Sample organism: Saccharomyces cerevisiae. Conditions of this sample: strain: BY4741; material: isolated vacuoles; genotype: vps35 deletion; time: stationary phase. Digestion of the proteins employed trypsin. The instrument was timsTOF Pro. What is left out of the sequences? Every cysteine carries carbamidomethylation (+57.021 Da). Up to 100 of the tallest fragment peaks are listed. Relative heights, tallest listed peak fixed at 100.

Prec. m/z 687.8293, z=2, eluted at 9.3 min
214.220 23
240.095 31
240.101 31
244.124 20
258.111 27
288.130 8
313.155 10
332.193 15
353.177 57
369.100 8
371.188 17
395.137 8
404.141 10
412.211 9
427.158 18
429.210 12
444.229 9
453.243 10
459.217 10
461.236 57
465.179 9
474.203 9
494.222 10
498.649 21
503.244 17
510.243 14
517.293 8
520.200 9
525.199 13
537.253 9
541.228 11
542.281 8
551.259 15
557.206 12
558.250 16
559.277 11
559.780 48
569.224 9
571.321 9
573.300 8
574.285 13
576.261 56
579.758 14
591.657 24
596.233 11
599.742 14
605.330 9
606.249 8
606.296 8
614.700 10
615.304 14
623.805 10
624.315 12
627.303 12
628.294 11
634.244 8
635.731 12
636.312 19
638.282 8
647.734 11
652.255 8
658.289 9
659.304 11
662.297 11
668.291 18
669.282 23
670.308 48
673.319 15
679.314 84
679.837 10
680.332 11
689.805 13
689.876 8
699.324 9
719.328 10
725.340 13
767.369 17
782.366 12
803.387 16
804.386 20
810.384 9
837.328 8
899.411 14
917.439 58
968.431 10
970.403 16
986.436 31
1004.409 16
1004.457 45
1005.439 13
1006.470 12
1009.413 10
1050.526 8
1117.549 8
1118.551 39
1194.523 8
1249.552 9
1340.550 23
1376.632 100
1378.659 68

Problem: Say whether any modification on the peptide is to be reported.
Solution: None to report.

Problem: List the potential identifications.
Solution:
- EQLSNNLDENAK	99%

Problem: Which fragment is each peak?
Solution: y3 332.193, y4 461.236, y5 576.261, y7 803.387, y8 917.439, y8++ 459.217, y9 1004.457, y10 1117.549, y10++ 559.277, b2 258.111, b3 371.188, y5-H2O 558.250, y8-H2O 899.411, y9-H2O 986.436, y9-NH3++ 494.222, b2-H2O 240.101, b3-H2O 353.177, b6-H2O 668.291, b6-NH3 669.282, b7-NH3 782.366, precursor-NH3++ 679.314, int. LSNN 429.210

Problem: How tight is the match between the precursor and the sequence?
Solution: The m/z calculates to 687.8284, so the error is +1.3 ppm.